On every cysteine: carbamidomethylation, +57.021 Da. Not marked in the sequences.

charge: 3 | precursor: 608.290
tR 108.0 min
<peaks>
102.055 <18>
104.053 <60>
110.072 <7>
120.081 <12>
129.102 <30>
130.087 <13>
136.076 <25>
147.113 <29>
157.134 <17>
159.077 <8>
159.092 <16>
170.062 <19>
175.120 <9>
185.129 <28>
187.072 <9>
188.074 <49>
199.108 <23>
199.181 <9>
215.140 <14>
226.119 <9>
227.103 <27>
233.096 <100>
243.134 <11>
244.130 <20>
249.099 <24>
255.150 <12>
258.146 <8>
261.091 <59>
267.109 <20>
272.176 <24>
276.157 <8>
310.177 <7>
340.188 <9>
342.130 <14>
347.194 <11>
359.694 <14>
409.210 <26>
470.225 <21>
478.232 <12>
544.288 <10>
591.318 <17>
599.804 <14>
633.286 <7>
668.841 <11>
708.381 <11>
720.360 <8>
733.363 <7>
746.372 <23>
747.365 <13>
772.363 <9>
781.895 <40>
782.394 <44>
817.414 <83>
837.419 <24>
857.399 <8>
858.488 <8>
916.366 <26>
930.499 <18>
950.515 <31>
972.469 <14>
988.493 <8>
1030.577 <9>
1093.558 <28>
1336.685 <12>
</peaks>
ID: MEPEN(deam)KYLPELMAEK - 0.99
Elemental formula: C80H127N17O27S2 | Calculated mass: 1821.8529 Da | Intensity explained: 64% | Protein: KH domain-containing, RNA-binding, signal transduction-associated protein 1 (KHDRBS1, Q07666) | Neutral mass: 1821.848 Da | Residues whose order the peaks leave open: M1-E2, N5-K6
Ions assigned: y1 (147.113), y2 (276.157), y3 (347.194), y4 (478.232), y5 (591.318), y6 (720.360), y7 (817.414), y7(2+) (409.210), y8 (930.499), y9 (1093.558), y11 (1336.685), y11(2+) (668.841), y12(2+) (733.363), y13(2+) (781.895), b2 (261.091), y1-H2O (129.102), y1-NH3 (130.087), y2-H2O (258.146), a2 (233.096), int(EP-CO) (199.108), int(EL-CO) (215.140), int(EP) (227.103), int(EL) (243.134), int(N(deam)K) (244.130), int(LPE) (340.188), int(PEN(deam)) (342.130), int(PEN(deam)K) (470.225), int(PEN(deam)KY) (633.286), int(PEN(deam)KYL) (746.372), E immonium (102.055), M immonium (104.053), Y immonium (136.076), y13(2+) 13C (782.394)

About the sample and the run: Species sampled: Homo sapiens. Recorded for this sample: material: cell line. Protein digestion was performed with trypsin. The technique used to fragment the peptides was HCD.